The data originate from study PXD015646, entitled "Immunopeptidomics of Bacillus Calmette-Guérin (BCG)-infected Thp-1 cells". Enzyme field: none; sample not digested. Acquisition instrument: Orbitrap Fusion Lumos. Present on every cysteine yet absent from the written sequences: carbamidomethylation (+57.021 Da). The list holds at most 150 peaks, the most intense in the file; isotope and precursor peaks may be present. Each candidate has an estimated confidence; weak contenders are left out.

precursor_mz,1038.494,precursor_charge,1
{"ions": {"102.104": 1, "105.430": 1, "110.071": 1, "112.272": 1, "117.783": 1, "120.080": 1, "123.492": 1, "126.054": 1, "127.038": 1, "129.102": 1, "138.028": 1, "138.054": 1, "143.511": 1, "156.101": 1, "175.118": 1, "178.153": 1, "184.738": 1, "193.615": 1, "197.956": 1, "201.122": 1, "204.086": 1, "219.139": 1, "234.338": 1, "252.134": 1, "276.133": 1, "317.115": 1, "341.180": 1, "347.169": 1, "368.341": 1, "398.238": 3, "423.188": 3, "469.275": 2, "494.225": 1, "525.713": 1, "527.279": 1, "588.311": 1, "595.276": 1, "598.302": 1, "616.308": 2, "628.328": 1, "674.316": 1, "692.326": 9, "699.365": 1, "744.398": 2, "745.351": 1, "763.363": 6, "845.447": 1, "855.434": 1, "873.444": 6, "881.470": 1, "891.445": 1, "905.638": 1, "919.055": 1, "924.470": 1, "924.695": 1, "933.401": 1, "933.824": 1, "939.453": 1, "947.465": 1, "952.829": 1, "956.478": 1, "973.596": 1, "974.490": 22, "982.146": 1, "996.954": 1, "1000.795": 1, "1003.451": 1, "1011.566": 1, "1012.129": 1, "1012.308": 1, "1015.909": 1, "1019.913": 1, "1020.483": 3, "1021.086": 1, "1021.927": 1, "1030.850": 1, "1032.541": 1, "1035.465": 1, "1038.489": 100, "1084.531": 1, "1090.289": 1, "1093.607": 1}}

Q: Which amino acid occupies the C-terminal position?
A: Methionine, i.e. M.

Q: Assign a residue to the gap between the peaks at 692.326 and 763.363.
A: They sit 71.037 apart, and that matches alanine (A) (residue mass 71.037).

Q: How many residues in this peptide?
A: 9 residues long.

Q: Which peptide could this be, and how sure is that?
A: FQAPTAKEM[+15.9949]
Confidence: 99%
Other possibilities: nothing close

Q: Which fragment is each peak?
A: 120.080 immonium F; 276.133 b2; 341.180 internal-APTA; 347.169 b3; 398.238 internal-PTAK; 423.188 y3; 494.225 y4; 527.279 internal-PTAKE; 588.311 a6; 595.276 y5; 598.302 b6-H2O; 616.308 b6; 628.328 y6-CH4SO; 674.316 y6-H2O; 692.326 y6; 699.365 y7-CH4SO; 744.398 b7; 745.351 y7-H2O; 763.363 y7; 845.447 a8; 855.434 b8-H2O; 873.444 b8; 974.490 precursor-CH4SO; 1020.483 precursor-H2O; 1038.489 precursor

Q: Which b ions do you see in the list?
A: b2, b3, b6, b7 and b8.

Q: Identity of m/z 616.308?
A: You are looking at b6 at m/z 616.308, which corresponds to the first 6 residues (FQAPTA), charge 1+.

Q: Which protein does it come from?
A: PH and SEC7 domain-containing protein 4 (PSD4, Q8NDX1, Homo sapiens), residues 872 to 880.